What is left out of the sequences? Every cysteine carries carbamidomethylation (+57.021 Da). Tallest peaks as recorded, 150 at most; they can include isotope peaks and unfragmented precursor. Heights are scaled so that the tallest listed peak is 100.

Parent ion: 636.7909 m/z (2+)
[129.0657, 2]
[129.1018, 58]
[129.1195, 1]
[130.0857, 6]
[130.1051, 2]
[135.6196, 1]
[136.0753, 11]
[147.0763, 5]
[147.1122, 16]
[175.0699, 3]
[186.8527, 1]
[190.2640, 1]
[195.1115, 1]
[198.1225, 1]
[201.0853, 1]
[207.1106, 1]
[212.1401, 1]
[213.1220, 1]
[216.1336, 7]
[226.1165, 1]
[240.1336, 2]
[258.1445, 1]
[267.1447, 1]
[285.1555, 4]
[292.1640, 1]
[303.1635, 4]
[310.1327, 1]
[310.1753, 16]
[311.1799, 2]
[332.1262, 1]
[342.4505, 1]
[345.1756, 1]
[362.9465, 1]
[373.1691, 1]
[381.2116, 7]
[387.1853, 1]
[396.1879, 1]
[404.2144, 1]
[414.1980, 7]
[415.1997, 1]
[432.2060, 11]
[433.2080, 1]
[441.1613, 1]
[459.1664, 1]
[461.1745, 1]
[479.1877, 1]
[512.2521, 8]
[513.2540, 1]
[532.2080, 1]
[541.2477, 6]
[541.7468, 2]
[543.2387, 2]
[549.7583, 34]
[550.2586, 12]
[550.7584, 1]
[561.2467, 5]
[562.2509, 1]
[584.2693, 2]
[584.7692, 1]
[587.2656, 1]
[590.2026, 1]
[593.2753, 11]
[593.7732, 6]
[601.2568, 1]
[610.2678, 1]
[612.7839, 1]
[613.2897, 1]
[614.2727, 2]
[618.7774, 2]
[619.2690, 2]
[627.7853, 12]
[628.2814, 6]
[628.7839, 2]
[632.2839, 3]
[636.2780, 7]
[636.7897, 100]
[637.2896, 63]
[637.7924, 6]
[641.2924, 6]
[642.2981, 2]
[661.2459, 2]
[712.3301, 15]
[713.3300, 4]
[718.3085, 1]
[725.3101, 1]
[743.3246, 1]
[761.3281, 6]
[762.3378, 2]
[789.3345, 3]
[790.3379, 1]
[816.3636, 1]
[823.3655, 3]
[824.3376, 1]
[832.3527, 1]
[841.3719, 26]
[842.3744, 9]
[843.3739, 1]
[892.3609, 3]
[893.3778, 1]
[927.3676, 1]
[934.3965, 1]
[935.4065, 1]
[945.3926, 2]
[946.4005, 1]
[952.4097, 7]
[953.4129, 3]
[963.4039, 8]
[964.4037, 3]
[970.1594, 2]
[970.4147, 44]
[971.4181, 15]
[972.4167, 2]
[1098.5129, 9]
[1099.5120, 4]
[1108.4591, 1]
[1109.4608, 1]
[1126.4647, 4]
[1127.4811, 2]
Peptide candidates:
1) SSKEEAEMAYK, probability 0.99
Modified residues: none | Elemental formula: C53H85N13O21S | Theoretical neutral mass: 1271.5704 Da | Error: -2.5 ppm | Share of listed intensity explained: 92% | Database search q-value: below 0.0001 | Protein match: Polymeric immunoglobulin receptor (PIGR, P01833) | Position in protein: 734-744 | Protein's organism: Homo sapiens
Fragment ions: 129.1018 y1-H2O, 130.0857 y1-NH3, 130.1051 y1-H2O isotope, 136.0753 immonium Y, 147.0763 a2, 147.1122 y1, 175.0699 b2, 198.1225 internal SK-H2O, 201.0853 internal EA, 216.1336 internal SK, 240.1336 internal KE-H2O, 258.1445 internal KE, 285.1555 b3-H2O, 292.1640 y2-H2O, 303.1635 b3, 310.1753 y2, 311.1799 y2 isotope, 332.1262 internal AEM, 345.1756 internal SKE, 381.2116 y3, 387.1853 internal KEE, 404.2144 a4, 414.1980 b4-H2O, 415.1997 b4-H2O isotope, 432.2060 b4, 433.2080 b4 isotope, 459.1664 internal EEAE, 512.2521 y4, 513.2540 y4 isotope, 541.2477 y9-NH3^2+, 541.7468 y9-NH3^2+ isotope, 543.2387 b5-H2O, 549.7583 y9^2+, 550.2586 y9^2+ isotope, 550.7584 y9^2+ 2nd isotope, 561.2467 b5, 562.2509 b5 isotope, 584.2693 y10-H2O^2+, 584.7692 y10-H2O^2+ isotope, 593.2753 y10^2+, 593.7732 y10^2+ isotope, 614.2727 b6-H2O, 627.7853 p-H2O^2+, 628.2814 p-H2O^2+ isotope, 628.7839 p-H2O^2+ 2nd isotope, 632.2839 b6, 636.7897 p^2+, 637.2896 p^2+ isotope, 637.7924 p^2+ 2nd isotope, 641.2924 y5, 642.2981 y5 isotope, 712.3301 y6, 713.3300 y6 isotope, 743.3246 b7-H2O, 761.3281 b7, 762.3378 b7 isotope, 823.3655 y7-H2O, 824.3376 y7-NH3, 841.3719 y7, 842.3744 y7 isotope, 843.3739 y7 2nd isotope, 892.3609 b8, 935.4065 a9, 945.3926 b9-H2O, 946.4005 b9-H2O isotope, 952.4097 y8-H2O, 953.4129 y8-H2O isotope, 963.4039 b9, 964.4037 b9 isotope, 970.4147 y8, 971.4181 y8 isotope, 972.4167 y8 2nd isotope, 1098.5129 y9, 1099.5120 y9 isotope, 1108.4591 b10-H2O, 1109.4608 b10-H2O isotope, 1126.4647 b10

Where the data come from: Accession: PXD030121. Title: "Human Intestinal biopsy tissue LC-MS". The origin of the sample is Homo sapiens. Proteomic analysis of colon biopsy tissue from ulcerative colitis patients, comparing responders and non-responders to infliximab, and severe versus mild disease without infliximab history. The aim is to identify candidate drug targets and predictors of non-response to infliximab. Experimental condition: material: colon biopsy tissue; clinical group: severe ulcerative colitis; treatment: none (no infliximab history). Enzyme: trypsin. For these measurements the instrument was Orbitrap Exploris 480 and fragmentation was done by HCD.